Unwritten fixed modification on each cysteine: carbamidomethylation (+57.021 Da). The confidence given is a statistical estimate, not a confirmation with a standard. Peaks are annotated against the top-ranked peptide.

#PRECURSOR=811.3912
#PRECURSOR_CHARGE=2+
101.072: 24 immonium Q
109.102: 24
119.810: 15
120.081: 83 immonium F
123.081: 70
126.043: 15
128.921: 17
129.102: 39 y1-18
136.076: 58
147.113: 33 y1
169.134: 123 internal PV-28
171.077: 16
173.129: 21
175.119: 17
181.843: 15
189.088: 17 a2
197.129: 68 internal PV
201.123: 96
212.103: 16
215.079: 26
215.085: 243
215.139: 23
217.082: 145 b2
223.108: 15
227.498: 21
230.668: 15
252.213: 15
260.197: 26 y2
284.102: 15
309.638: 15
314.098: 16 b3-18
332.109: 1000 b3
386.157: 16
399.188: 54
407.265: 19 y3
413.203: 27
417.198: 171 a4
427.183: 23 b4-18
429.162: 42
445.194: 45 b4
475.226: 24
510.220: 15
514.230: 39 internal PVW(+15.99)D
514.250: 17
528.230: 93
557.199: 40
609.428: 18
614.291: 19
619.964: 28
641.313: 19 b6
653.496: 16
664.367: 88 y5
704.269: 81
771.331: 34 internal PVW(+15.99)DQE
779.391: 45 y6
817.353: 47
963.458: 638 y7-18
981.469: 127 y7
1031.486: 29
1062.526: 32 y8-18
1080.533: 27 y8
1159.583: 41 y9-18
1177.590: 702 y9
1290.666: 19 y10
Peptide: TDDIPVW(+15.99)DQEFLK (90%)
Elemental formula: C74H108N16O25; Monoisotopic mass: 1620.7672 Da; Precursor error: +0.4 ppm; Taxon: Homo sapiens; Measured neutral mass: 1620.768 Da; Residues the ladder does not order: T1-D2, Q9-E10

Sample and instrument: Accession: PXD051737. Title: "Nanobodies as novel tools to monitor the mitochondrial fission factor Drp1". The sample comes from Homo sapiens. Experimental condition: strain: HEK293; material: cell lysate pull-down (bound fraction); extract: nanotrap immunoprecipitation. The protease here was trypsin. Run on Q Exactive HF. The peak lists were processed by MaxQuant, which moves fragments of known charge to their 1+ m/z.